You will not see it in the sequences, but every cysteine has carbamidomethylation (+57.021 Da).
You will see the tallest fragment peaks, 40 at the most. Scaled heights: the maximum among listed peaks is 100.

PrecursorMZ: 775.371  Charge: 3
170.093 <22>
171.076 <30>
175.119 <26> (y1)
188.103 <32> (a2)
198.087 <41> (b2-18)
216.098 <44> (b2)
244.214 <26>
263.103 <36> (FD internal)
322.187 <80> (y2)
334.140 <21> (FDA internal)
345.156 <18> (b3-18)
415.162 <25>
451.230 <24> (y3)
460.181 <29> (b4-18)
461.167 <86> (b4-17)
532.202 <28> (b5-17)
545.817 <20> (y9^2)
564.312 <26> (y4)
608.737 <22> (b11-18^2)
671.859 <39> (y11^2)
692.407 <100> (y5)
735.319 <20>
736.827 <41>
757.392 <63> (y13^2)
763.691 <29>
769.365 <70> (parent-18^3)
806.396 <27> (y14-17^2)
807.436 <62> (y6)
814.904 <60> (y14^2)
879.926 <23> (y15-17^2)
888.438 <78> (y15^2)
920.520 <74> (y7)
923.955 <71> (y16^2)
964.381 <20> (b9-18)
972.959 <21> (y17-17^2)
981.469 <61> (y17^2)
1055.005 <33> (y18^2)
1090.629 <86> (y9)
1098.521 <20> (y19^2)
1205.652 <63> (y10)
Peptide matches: {"QSFDAFDGNHDGILDKLEFR": "99%"}
Mods: none; Elemental formula: C103H150N28O34; Share of listed intensity explained: 89%; Species: Entamoeba histolytica

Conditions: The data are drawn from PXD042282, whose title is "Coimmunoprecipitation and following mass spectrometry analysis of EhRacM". Material from Entamoeba histolytica HM-1:IMSS was analysed. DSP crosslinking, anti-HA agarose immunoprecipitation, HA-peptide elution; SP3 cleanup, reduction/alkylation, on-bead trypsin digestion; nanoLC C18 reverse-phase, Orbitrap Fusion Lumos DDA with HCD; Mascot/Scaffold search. Experimental condition: strain: HM-1:IMSS; material: trophozoites; genotype: HA-EhRacM overexpression; treatment: DSP crosslinking; medium: BIS medium; extract: anti-HA co-immunoprecipitation eluate. Protein cleavage by trypsin. Instrument: Orbitrap Fusion Lumos.